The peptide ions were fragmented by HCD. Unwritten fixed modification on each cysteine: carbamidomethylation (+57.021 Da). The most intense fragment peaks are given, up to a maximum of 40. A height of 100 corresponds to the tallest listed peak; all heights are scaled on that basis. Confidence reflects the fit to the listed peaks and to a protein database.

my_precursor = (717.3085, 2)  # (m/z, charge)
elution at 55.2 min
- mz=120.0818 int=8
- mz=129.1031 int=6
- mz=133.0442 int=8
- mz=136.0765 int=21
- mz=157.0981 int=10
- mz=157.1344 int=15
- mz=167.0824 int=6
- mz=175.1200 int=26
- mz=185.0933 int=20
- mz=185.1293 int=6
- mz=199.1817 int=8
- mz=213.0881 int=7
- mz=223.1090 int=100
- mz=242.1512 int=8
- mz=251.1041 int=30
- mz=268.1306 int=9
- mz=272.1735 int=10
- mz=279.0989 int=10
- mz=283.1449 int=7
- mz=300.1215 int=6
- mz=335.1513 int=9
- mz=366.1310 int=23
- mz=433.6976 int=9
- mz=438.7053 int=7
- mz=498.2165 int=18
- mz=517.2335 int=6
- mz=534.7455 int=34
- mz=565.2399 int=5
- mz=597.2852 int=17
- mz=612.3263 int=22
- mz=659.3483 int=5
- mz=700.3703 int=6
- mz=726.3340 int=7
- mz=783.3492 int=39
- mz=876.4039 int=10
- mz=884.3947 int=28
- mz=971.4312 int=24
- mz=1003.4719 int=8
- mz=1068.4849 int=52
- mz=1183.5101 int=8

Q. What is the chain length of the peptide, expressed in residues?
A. It contains 12 residues.

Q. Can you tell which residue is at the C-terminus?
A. Arginine, written R.

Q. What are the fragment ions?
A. 175.12 = y1, 335.15 = y2, 498.22 = y3, 597.29 = y4, 726.33 = y5, 783.35 = y6, 884.39 = y7, 971.43 = y8, 1068.48 = y9, 534.75 = y9++, 1183.51 = y10, 251.10 = b2, 366.13 = b3, 433.70 = y7-H2O++, 223.11 = a2, 157.10 = internal PS-CO, 167.08 = internal PS-H2O, 185.09 = internal PS, 213.09 = internal DP, 279.10 = internal YD, 300.12 = internal DPS, 133.04 = imm. C(cam), 136.08 = imm. Y

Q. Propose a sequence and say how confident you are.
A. SYDPSTGEVYCR (0.99)

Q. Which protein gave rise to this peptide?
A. 2-aminomuconic semialdehyde dehydrogenase (ALDH8A1, Q9H2A2), residues 27 to 38.